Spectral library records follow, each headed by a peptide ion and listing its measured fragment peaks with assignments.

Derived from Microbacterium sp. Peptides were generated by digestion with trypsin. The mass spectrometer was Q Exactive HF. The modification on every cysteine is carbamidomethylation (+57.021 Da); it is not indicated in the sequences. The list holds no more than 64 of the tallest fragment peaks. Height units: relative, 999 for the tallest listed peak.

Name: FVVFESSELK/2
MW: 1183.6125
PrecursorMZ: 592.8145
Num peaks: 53
84.045 20 imm(E-H2O)
84.082 48 imm(K-NH3)
86.097 472 imm(L/I)
101.072 18
102.056 20 imm(E)
107.578 15
110.072 78
112.087 13
120.081 999 imm(F)
129.102 97 y1-H2O
130.066 70
130.087 25 y1-NH3
136.076 58
147.113 57 y1
157.134 60
159.092 58
170.060 16
171.150 22
175.119 95
185.128 41
185.165 404
197.129 12
199.180 19
200.140 16
213.160 359
217.082 16 internal ES
219.149 948 a2
247.144 510 b2
260.197 66 y2
277.120 53 internal FE
300.155 24
304.113 22 internal ESS
326.242 58
333.187 21
346.214 16 b3
357.177 23
364.150 13 internal FES
389.241 13 y3
404.225 72
430.230 15
433.168 13
476.272 16 y4
503.295 82
563.305 98 y5
661.274 14
673.400 169
674.340 16 y6-H2O
692.347 120 y6
788.427 170
839.415 289 y7
859.467 229
938.483 369 y8
972.549 306
Estimated confidence: very high, 99%

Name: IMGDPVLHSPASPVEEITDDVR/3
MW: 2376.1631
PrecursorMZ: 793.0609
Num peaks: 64
169.133 999 internal PV-CO
172.116 18
175.119 146 y1
185.092 50 internal SP
197.128 160 internal PV
217.137 783 a2
225.098 97 internal HS
228.104 20
245.077 40
245.131 235 b2
251.150 45 internal LH
256.131 21 internal SPA
270.109 17 internal GDP
288.202 767
302.152 40 b3
304.095 106 internal MGD
310.214 48 internal PVL
312.155 121 internal DPV
338.182 62 internal LHS
369.177 45 internal GDPV
403.230 111
417.180 125 b4
441.196 78
447.271 49 internal PVLH
482.261 53
518.258 64
523.263 24
534.303 105 internal PVLHS
591.323 20
594.297 17 b12-H2O^2
613.303 23 b6
619.305 328
702.396 23
706.348 138
723.350 35
732.388 156
750.365 43
771.414 39
783.470 22
789.428 44
837.396 46
861.429 174
874.444 49
943.461 21
950.467 87 b9
961.478 40
976.458 405 y8
981.505 23
1057.541 21
1074.535 17
1075.526 140 y9
1092.527 19
1100.566 41 b11-H2O
1118.569 41 b11
1172.579 252 y10
1187.589 70 b12-H2O
1188.570 70
1205.607 93 b12
1259.619 59 y11
1330.637 17 y12
1427.696 259 y13
1496.720 21 y14-H2O
1514.721 133 y14
1651.794 60 y15
Estimated confidence: very high, 99%

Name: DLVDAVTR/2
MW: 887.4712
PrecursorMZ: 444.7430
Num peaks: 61
70.066 367
72.081 453 imm(V)
73.048 60
74.061 14 imm(T)
83.061 11
84.045 20
84.081 15
86.097 434 imm(L/I)
88.040 41 a1
91.058 229
91.064 15
101.072 14
102.056 49
110.072 157
112.088 21 imm(R-NH3)
113.071 16
115.087 13
120.081 281
131.082 37
141.102 76
143.118 39
149.045 47
156.102 18
158.093 40 y1-NH3
159.077 14 internal DA-CO
167.056 197
169.097 59
175.119 195 y1
183.113 55
184.097 15
185.165 59 internal LV-CO
187.071 14 internal DA
187.108 14 internal VD-CO
201.123 999 a2
213.088 14
213.160 16 internal LV
215.103 35 internal VD
217.134 15
223.064 15
225.043 40
227.103 21
229.118 389 b2
229.144 17
249.100 17
259.141 61 y2-NH3
267.112 21
276.166 21 y2
282.181 19
286.140 18 internal VDA
312.178 96
341.018 58
342.999 17
359.028 658
375.235 50 y3
435.235 19
441.222 54
561.299 413 y5
611.326 20
660.369 271 y6
676.342 22
682.358 21
Estimated confidence: very high, 98%

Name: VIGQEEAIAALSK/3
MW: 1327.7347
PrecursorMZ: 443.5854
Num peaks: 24
102.055 793 imm(E)
110.072 217
115.087 126 internal AA-CO
120.081 407
129.102 433 y1-H2O
143.081 152 internal AA
147.113 247 y1
148.061 128
157.134 177 internal AI-CO
159.091 137
159.113 235
175.118 414
185.129 138 internal AI
185.165 669 a2
186.087 211 internal GQ
213.159 142 b2
234.145 654 y2
315.130 150 internal GQE
347.230 392 y3
361.182 179
418.265 194 y4
489.305 999 y5
602.385 147 y6
673.425 160 y7
Estimated confidence: very high, 99%

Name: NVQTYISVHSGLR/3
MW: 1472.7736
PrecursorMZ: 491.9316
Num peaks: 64
102.055 77
110.072 173 imm(H)
117.102 20
120.081 394
127.087 151
129.102 47
136.076 258 imm(Y)
140.071 57
141.102 205
143.118 95
159.113 22
169.097 234
169.133 133
175.119 156 y1
177.102 52
184.108 48
185.092 69
185.165 51
186.124 999 a2
197.128 82
199.108 83
201.124 43 internal IS
202.120 28 internal QT-CO
205.096 26
212.102 103 internal QT-H2O
213.108 21
213.159 41
214.119 132 b2
227.102 181
228.133 23 internal VQ
229.119 22
230.114 104 internal QT
237.123 174 internal TY-CO
238.120 26
249.123 139
249.160 79
265.118 102 internal TY
272.172 50
277.120 22
302.483 22
326.170 68
345.225 58 y3
358.138 50
363.181 21
375.165 46 internal QTY-H2O
393.179 27 internal QTY
432.257 179 y4
532.283 28
533.286 62
568.320 48
569.316 280 y5
586.327 52
615.309 50
616.310 82
664.332 21
665.324 54
668.385 98 y6
755.416 449 y7
771.352 46
772.357 73
812.431 26
868.499 156 y8
871.428 28
1031.571 118 y9
Estimated confidence: very high, 99%